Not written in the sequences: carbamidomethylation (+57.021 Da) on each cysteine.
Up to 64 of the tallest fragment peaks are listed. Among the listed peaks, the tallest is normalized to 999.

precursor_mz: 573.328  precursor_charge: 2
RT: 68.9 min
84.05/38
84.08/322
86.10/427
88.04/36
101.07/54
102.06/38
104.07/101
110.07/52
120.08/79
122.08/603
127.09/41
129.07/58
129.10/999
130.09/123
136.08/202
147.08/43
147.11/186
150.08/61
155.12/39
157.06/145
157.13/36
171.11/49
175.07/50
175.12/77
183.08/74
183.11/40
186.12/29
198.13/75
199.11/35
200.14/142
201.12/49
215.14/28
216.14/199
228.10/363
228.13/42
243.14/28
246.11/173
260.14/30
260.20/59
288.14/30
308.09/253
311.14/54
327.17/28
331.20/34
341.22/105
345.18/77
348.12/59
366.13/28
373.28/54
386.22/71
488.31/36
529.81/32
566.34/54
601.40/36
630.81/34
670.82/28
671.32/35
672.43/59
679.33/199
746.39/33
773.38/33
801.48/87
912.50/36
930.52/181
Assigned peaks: 147.11 y1 +K, 260.20 y2 +I, 373.28 y3 +I, 488.31 y4 +D, 601.40 y5 +L, 672.43 y6 +A, 801.48 y7 +E, 930.52 y8 +E, 529.81 y9^2 +K, 216.14 b2 +SK, 345.18 b3 +E, 773.38 b7, 129.10 y1-H2O, 130.09 y1-NH3, 912.50 y8-H2O, 198.13 b2-H2O, 199.11 b2-NH3, 327.17 b3-H2O, 84.05 Imm-E-H2O, 84.08 Imm-K-NH3, 86.10 Imm-L/I, 88.04 Imm-D, 102.06 Imm-E
Plausible peptides: {"SKEEALDIIK": "99%"}
Theoretical neutral mass: 1144.6340 Da
Matched intensity: 46%
Source protein: Peptidyl-prolyl cis-trans isomerase (8027051, B7PAM5)
Species: Ixodes scapularis

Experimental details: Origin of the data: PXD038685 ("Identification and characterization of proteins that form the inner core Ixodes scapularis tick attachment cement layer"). Species listed for the study: Ixodes scapularis and Oryctolagus cuniculus. Digestion of the proteins employed trypsin. The peptides were measured on Q Exactive HF.